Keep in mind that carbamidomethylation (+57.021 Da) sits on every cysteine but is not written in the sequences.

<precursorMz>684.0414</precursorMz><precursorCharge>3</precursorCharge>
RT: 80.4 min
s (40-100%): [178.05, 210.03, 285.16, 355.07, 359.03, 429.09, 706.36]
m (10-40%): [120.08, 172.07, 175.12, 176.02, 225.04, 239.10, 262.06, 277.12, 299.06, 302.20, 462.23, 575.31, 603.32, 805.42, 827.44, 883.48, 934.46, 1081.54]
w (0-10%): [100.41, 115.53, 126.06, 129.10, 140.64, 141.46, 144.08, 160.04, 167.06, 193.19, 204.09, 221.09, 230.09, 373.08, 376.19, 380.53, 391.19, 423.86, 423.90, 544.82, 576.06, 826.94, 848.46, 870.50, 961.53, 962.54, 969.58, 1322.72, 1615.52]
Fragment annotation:
m/z 175.12: y1
m/z 391.19: y3
m/z 462.23: y4
m/z 575.31: y5
m/z 706.36: y6
m/z 805.42: y7
m/z 934.46: y8
m/z 1081.54: y9
m/z 826.94: y14^2
m/z 883.48: y15^2
m/z 172.07: b2
m/z 285.16: b3
m/z 870.50: b8
m/z 969.58: b9
m/z 144.08: a2
m/z 376.19: int VFE
m/z 120.08: immonium F
m/z 827.44: y14^2+i
Peptide matches:
#1 NGIIKTDKVFEVMLATDR - firm
Calculated monoisotopic mass: 2049.0929 Da | Error: +4.6 ppm | Share of listed intensity explained: 38% | Protein: Protein-L-isoaspartate(D-aspartate) O-methyltransferase (PCMT1, P22061) | Residues: 20-37 | Protein's organism: Homo sapiens | Precursor neutral mass: 2049.102 Da | Residues the ladder does not order: N1-G2, K5-K8, T16-D17

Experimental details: Organism: Homo sapiens. The sample: strain: NB4; material: cells; extract: neutravidin pulldown of biotinylated proteins; method: BioID, label-free DDA, Q Exactive HF-X. Digestion protease: trypsin. MS/MS fragmentation: HCD.